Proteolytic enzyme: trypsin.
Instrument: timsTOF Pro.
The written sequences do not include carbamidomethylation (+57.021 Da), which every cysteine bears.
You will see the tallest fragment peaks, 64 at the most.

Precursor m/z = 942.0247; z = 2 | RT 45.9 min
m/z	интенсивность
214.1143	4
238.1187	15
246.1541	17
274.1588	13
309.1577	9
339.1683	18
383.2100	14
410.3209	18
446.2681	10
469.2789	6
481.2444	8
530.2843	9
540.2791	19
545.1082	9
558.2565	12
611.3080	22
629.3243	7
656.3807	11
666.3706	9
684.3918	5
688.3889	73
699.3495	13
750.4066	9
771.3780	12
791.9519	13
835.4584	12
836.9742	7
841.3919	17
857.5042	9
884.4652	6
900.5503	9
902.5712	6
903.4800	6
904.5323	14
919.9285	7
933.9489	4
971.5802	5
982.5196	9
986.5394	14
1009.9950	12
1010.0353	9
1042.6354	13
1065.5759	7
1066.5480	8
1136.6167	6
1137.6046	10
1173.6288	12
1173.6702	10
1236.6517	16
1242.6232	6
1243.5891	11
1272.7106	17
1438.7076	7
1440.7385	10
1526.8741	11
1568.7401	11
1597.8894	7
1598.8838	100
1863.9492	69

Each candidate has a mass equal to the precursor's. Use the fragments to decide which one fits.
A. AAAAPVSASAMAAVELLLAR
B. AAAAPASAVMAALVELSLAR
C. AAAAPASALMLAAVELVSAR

AAAAPASAVMAALVELSLAR, option B. The number of matched b and y ions is 3 for A, 12 for B and 6 for C.

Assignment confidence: 0.99
Fragment annotation:
  214.11 b3
  246.15 y2
  446.27 y4
  540.28 b7
  611.31 b8
  688.39 y6
  835.46 y17 2+
  900.55 y8
  971.58 y9
  1042.64 y10
  1173.67 y11
  1272.71 y12
  1598.88 y16